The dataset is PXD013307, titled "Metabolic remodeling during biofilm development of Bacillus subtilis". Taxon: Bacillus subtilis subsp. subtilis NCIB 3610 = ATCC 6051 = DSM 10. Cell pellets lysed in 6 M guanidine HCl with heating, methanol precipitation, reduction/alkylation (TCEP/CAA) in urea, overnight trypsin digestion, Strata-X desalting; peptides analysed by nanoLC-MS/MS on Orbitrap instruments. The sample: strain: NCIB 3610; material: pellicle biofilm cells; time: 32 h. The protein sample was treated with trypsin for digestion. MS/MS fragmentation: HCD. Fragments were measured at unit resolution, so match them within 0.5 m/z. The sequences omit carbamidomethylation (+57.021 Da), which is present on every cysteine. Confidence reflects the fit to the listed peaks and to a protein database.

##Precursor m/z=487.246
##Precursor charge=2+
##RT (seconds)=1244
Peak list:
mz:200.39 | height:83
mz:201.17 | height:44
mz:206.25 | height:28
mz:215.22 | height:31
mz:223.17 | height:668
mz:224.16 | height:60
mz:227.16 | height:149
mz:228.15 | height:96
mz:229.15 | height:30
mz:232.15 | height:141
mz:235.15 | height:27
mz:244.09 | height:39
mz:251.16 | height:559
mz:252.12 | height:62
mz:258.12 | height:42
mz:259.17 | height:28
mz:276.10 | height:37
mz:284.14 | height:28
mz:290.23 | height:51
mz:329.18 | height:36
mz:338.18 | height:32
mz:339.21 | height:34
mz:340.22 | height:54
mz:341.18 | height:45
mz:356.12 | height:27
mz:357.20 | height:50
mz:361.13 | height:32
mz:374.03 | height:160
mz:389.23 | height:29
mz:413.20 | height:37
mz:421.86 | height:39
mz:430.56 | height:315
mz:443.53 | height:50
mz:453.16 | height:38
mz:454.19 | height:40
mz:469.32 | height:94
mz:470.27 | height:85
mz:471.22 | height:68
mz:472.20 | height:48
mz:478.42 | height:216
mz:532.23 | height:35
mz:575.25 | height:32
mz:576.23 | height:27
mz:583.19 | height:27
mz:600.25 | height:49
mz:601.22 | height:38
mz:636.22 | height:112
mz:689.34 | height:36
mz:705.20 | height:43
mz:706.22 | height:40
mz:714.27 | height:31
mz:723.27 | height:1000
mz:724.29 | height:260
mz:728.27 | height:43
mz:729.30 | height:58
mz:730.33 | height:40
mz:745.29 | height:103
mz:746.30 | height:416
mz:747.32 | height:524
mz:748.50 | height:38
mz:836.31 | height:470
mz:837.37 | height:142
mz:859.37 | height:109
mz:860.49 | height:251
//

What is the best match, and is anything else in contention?
HLSFQEGR
Posterior probability: 98%

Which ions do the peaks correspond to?
223.17 = a2 | 232.15 = y2 | 251.16 = b2 | 338.18 = b3 | 361.13 = y3 | 478.42 = precursor-H2O++ | 636.22 = y5 | 705.20 = y6-H2O | 723.27 = y6 | 836.31 = y7 | 837.37 = y7 M+1